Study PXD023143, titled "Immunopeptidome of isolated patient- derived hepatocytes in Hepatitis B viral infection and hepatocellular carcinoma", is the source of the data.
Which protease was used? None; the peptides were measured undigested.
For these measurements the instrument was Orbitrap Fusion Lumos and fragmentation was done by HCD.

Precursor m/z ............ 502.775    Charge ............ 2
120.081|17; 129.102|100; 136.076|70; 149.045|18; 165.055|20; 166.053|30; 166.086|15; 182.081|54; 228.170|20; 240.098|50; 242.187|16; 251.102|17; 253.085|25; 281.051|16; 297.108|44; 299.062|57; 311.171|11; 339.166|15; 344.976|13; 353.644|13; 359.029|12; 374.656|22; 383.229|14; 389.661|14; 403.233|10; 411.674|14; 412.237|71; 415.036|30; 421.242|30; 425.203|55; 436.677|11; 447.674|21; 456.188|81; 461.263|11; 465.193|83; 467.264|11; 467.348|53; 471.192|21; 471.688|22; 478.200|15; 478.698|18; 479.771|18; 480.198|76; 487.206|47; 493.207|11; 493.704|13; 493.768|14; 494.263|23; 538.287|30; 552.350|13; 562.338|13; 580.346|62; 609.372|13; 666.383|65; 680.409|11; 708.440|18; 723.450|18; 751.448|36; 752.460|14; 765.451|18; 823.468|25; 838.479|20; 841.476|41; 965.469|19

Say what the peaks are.
182.081 = y1 | 297.108 = y2 | 425.203 = y3 | 538.287 = y4 | 666.383 = y5 | 765.451 = y6 | 383.229 = y6 2+ | 240.098 = b2 | 339.166 = b3 | 467.264 = b4 | 580.346 = b5 | 708.440 = b6 | 823.468 = b7 | 412.237 = b7 2+ | 562.338 = b5-H2O | 403.233 = b7-H2O 2+ | 311.171 = a3 | 552.350 = a5 | 493.768 = precursor-H2O 2+ | 494.263 = precursor-NH3 2+ | 136.076 = immonium Y

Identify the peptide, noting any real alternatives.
{"(-17.03)-QQVKIKDY": "99%"}

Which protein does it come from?
Apolipoprotein B-100 (APOB, P04114), residues 2382 to 2389.

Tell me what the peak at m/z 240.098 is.
Assignment for m/z 240.098: b2, i.e. the first 2 residues (QQ), charge 1+.

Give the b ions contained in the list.
b2, b3, b4, b5, b6 and b7.

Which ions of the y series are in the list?
y1, y2, y3, y4, y5 and y6.